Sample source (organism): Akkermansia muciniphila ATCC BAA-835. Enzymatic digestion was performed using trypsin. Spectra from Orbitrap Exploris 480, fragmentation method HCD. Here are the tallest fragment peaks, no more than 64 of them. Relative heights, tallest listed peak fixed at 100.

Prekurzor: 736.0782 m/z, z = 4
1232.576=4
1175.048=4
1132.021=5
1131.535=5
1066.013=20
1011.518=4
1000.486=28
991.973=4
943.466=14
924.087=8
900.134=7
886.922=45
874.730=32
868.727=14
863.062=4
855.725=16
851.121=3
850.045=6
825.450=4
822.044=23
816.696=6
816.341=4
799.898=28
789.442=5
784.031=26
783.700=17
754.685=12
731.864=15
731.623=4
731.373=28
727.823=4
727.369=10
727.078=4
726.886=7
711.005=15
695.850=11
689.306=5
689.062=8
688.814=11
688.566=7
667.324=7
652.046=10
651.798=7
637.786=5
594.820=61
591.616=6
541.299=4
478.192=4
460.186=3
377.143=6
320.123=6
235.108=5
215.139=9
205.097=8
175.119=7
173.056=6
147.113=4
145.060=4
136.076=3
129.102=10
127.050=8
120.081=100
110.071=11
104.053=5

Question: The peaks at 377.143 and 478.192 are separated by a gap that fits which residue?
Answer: The residue matching the gap of 101.049 is threonine (T), residue mass 101.048.

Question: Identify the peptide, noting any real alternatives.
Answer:
1) GDFGTDSMMNIC[+71.0371]HASDSRESAAVELAR, high

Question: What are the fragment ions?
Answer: 104.05: imm(M), 110.07: imm(H), 120.08: imm(F), 145.06: a2, 173.06: b2, 175.12: y1, 205.10: internal FG, 320.12: b3, 377.14: b4, 460.19: b5-H2O, 478.19: b5, 591.62: y16(3+), 594.82: y11(2+), 667.32: y18(3+), 695.85: y13(2+), 711.01: y19(3+), 731.37: y14(2+), 754.69: y20(3+), 783.70: y21(3+), 784.03: y21(3+) isotope, 799.90: y15(2+), 822.04: y22(3+), 855.73: y23(3+), 874.73: y24(3+), 886.92: y16(2+), 943.47: y17(2+), 991.97: y18-NH3(2+), 1000.49: y18(2+), 1066.01: y19(2+), 1131.54: y20(2+), 1175.05: y21(2+), 1232.58: y22(2+)

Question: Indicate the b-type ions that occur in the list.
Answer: b2, b3, b4 and b5.

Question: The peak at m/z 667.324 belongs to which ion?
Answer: m/z 667.324: y18(3+), the last 18 residues (NICHASDSRESAAVELAR), charge 3+.

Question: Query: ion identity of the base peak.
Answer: m/z 120.081 is identified as imm(F), representing the immonium ion of phenylalanine.

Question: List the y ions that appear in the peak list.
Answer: y1, y11, y13, y14, y15, y16, y17, y18, y19, y20, y21, y22, y23 and y24.